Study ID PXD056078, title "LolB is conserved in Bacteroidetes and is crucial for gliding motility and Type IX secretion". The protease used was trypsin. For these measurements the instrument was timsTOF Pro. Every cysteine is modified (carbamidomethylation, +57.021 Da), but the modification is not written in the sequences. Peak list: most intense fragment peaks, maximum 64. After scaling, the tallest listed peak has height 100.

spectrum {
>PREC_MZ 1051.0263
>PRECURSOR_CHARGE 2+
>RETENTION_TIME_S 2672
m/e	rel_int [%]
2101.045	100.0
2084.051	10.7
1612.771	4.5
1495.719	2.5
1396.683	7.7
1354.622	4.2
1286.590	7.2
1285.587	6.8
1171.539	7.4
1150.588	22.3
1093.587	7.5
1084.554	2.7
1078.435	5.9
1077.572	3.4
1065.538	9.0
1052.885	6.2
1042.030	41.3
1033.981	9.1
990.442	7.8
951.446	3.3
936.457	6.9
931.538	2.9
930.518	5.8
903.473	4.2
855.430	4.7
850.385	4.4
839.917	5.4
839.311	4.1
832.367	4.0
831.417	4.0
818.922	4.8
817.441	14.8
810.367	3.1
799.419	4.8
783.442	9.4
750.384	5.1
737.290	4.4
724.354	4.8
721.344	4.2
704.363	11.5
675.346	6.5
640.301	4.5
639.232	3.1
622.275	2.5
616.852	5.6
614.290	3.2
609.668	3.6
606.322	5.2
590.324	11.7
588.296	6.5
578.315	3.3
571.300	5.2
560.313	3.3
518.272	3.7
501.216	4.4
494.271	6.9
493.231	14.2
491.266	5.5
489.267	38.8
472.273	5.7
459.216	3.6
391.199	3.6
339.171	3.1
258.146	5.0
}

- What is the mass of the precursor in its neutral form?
  Multiplying (m/z − 1.00728) by 2 gives a neutral mass of 2100.038 Da.

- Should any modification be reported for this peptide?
  No, there is none to report.

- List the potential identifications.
  1. DYITLDETGYIINTPGTSK (prob. 99%)

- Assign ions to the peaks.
  489.267 → y5
493.231 → b4
578.315 → a5
588.296 → b5-H2O
590.324 → y6
606.322 → b5
704.363 → y7
721.344 → b6
799.419 → y8-H2O
817.441 → y8
832.367 → b7-H2O
850.385 → b7
855.430 → y16++
903.473 → y17-NH3++
930.518 → y9
951.446 → b8
990.442 → b9-H2O
1042.030 → prec-H2O++
1093.587 → y10
1150.588 → y11
1495.719 → y14
1612.771 → b14
2101.045 → prec

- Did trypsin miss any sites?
  No site was missed.

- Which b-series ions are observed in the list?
  b4, b5, b6, b7, b8 and b14.

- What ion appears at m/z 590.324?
  Peak at m/z 590.324, assigned y6: the last 6 residues (TPGTSK), charge 1+.

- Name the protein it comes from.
  Thioredoxin reductase (Fjoh_0199, A5FNI6), residues 255 to 273.